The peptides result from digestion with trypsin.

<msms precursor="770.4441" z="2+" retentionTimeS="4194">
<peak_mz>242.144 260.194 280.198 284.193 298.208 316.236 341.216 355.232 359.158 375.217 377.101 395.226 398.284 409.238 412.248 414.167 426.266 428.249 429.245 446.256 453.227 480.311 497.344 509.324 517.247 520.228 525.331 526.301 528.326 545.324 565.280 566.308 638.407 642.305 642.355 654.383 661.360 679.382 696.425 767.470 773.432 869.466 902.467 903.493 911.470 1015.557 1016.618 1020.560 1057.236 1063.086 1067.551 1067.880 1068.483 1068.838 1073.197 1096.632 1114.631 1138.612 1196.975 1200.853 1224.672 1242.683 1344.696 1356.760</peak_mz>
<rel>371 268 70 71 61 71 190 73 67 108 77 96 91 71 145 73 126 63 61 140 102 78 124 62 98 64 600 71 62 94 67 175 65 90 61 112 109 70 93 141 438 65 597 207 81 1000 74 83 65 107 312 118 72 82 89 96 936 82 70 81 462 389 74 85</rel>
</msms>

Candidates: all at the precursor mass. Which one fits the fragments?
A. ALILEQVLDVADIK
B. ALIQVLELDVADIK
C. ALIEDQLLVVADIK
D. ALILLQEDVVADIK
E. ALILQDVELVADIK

Answer: B, ALIQVLELDVADIK.

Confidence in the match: very strong
What each peak is: 260.194: y2, 280.198: b3-18, 298.208: b3, 341.216: internal IQV, 355.232: internal LIQ, 375.217: y3, 409.238: b4-17, 426.266: b4, 428.249: y4-18, 446.256: y4, 525.331: b5, 545.324: y5, 773.432: y7, 902.467: y8, 1015.557: y9, 1114.631: y10, 1224.672: y11-18, 1242.683: y11